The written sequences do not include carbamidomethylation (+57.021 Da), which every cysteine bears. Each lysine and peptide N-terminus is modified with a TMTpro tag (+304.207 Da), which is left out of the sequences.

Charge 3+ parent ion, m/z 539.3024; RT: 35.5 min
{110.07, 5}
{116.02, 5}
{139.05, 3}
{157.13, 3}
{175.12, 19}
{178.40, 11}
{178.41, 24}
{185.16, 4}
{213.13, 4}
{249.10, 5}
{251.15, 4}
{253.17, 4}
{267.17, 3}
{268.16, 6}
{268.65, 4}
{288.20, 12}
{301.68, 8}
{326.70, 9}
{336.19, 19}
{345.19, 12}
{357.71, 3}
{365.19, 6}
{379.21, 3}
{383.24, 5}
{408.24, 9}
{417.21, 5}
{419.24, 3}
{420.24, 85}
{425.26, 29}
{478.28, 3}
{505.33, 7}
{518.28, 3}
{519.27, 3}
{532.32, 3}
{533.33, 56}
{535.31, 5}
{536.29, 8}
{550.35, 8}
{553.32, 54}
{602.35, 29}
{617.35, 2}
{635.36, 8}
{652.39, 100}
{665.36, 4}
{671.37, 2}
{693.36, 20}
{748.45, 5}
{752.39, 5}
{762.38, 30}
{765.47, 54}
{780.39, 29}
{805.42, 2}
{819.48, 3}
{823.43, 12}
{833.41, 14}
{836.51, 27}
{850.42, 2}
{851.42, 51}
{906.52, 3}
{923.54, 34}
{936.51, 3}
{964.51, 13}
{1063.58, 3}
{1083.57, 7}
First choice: DICSAIVQHLR
ID confidence: high
Other possibilities: nothing close
Calculated mass: 1614.8837 Da
Mass error: +1.1 ppm
Cleavages seen: 10 of 10
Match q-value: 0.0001
From protein: Zinc finger BED domain-containing protein 5 (ZBED5, Q49AG3)
Protein positions: 544-554
Neutral mass: 1614.885 Da
Marked peaks: y1 (175.12), y2 (288.20), y3 (425.26), y3++ (213.13), y4 (553.32), y5 (652.39), y5++ (326.70), y6 (765.47), y6++ (383.24), y7 (836.51), y8 (923.54), y9 (1083.57), b1 (420.24), b2 (533.33), b3 (693.36), b4 (780.39), b5 (851.42), b6 (964.51), b7 (1063.58), y3-NH3 (408.24), y4-H2O (535.31), y4-NH3 (536.29), y4-NH3++ (268.65), y5-NH3 (635.36), y6-NH3 (748.45), y7-NH3 (819.48), y8-NH3 (906.52), b4-H2O (762.38), b5-H2O (833.41), a2 (505.33), a3 (665.36), a4 (752.39), a5 (823.43), a6 (936.51), int(HL) (251.15), int(VQH) (365.19), int(QHL) (379.21), int(IVQH) (478.28), H immonium (110.07)

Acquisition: The material is from Homo sapiens. Cells lysed in 8 M urea/EPPS, reduced (TCEP), alkylated (iodoacetamide), methanol-chloroform precipitated, trypsin digested, TMT labelled and fractionated; analysed on Orbitrap Fusion Lumos. Cleavage enzyme: trypsin. Measured on Orbitrap Fusion Lumos (HCD).